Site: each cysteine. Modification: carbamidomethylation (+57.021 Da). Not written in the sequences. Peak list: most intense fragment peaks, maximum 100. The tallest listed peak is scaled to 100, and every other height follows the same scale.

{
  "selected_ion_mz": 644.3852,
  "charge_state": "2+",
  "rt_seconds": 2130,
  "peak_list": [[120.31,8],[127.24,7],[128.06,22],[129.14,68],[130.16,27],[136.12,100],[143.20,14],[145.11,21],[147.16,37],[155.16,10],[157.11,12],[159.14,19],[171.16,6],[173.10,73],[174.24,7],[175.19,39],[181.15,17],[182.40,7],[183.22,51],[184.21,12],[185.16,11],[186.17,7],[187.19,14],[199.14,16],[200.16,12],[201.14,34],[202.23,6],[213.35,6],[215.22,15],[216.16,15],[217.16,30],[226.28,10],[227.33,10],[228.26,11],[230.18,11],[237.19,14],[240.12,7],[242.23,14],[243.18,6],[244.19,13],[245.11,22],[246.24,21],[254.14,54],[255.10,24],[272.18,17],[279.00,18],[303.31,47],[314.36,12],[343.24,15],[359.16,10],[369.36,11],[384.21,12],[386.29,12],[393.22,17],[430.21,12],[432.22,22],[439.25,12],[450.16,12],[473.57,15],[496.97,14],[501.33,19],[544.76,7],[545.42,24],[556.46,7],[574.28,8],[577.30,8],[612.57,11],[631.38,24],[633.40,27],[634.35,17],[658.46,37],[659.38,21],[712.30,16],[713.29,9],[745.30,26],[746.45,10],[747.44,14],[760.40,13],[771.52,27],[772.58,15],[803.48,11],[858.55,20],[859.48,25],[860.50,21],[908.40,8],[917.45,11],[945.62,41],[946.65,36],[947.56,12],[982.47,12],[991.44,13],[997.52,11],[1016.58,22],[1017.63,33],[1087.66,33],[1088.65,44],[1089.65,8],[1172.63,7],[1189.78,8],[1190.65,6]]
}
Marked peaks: 175.19: y1+ | 303.31: y2+ | 432.22: y3+ | 545.42: y4+ | 658.46: y5+ | 771.52: y6+ | 386.29: y6++ | 858.55: y7+ | 945.62: y8+ | 473.57: y8++ | 1016.58: y9+ | 1087.66: y10+ | 201.14: b2+ | 272.18: b3+ | 343.24: b4+ | 430.21: b5+ | 157.11: y1-H2O+ | 183.22: b2-H2O+ | 254.14: b3-H2O+ | 173.10: a2+ | 244.19: a3+ | 659.38: y5+ isotope | 772.58: y6+ isotope
Peptide call: VTAASSILLEKR
Confidence: 99%
Chemical formula: C56H102N16O18
Calculated mass: 1286.7558 Da
Precursor error: +0.0 ppm
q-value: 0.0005
Measured neutral mass: 1286.756 Da

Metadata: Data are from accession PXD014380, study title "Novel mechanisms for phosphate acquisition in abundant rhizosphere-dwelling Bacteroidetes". Sampled organism(s): Flavobacterium sp. 316. Sample conditions: strain: DSM2064 (UW101); treatment: phosphate replete; dose: 1.4 mM KH2PO4; medium: Minimal A medium with glucose. Enzyme: trypsin. The data come from Orbitrap Fusion ETD. Fragment tolerance: 0.5 m/z.